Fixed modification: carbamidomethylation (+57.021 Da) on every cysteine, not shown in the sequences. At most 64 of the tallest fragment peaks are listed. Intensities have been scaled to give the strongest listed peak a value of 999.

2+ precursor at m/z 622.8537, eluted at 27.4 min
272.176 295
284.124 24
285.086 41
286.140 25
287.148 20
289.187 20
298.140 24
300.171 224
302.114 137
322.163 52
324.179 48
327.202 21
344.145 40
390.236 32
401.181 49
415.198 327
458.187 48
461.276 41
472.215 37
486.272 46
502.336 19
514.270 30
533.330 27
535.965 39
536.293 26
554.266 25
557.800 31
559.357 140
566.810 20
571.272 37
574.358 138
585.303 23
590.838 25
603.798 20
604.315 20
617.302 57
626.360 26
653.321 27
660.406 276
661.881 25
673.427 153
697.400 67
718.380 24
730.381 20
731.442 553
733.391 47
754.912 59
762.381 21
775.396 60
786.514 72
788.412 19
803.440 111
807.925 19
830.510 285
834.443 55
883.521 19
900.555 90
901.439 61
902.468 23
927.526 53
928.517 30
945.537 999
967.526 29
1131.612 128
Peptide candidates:
- IWDVATGTLIR (prob. 0.99)
Molecular formula: C57H93N15O16; Calculated mass: 1243.6925 Da; Error: +0.3 ppm; Matched intensity: 66%; Protein: WD domain G-beta repeat protein (MXAN_1658, Q1DBR3); Organism: Myxococcus xanthus; Observed mass: 1243.693 Da
Marked peaks: y9+ at 945.537, y7+ at 731.442, b3+ at 415.198, a2+ at 272.176, y8+ at 830.510, y6+ at 660.406, b2+ at 300.171, y5+ at 559.357, int(WD) at 302.114, y10+ at 1131.612, y9-H2O+ at 927.526, int(WDV) at 401.181, a4+ at 486.272, y10-NH3++ at 557.800, b4+ at 514.270, y9-NH3+ at 928.517, int(DVA) at 286.140, b5+ at 585.303, y4+ at 502.336

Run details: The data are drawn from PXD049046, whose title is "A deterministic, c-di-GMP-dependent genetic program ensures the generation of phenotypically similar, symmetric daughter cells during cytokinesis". Species sampled: Myxococcus xanthus. Sample details: material: cells; treatment: biotin 100 µM and cephalexin 35 µg/ml; time: 4 h; medium: 1% CTT liquid medium; extract: streptavidin enrichment of biotinylated proteins, on-bead tryptic digest. The proteins had been digested by trypsin. The mass spectrometer used was Orbitrap Exploris 480, with HCD as the fragmentation method.